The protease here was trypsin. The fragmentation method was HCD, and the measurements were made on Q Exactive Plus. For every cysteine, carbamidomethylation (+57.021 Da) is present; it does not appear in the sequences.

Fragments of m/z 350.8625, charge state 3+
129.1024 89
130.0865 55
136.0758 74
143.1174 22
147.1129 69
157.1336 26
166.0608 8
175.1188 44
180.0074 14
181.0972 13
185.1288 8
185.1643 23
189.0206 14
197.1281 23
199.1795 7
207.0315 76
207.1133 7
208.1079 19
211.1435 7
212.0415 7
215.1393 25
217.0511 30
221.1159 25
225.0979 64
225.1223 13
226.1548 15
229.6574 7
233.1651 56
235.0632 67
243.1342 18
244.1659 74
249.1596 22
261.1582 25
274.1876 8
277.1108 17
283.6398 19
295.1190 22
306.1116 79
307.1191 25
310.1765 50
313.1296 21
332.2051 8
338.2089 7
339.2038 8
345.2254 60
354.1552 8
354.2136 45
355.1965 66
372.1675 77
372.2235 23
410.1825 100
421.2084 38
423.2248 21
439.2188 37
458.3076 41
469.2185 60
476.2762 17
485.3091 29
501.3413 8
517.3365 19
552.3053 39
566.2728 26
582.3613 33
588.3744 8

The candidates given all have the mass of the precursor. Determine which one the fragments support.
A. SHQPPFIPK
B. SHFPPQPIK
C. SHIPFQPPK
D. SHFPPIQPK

Result: D, SHFPPIQPK.

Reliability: almost certain
Peak annotations: 129.1024 y1-H2O+ | 130.0865 y1-NH3+ | 147.1129 y1+ | 225.0979 b2+ | 226.1548 y2-H2O+ | 244.1659 y2+ | 283.6398 b5++ | 339.2038 int PIQ | 354.1552 b3-H2O+ | 354.2136 y3-H2O+ | 355.1965 y3-NH3+ | 372.1675 b3+ | 372.2235 y3+ | 469.2185 b4+ | 485.3091 y4+ | 566.2728 b5+ | 582.3613 y5+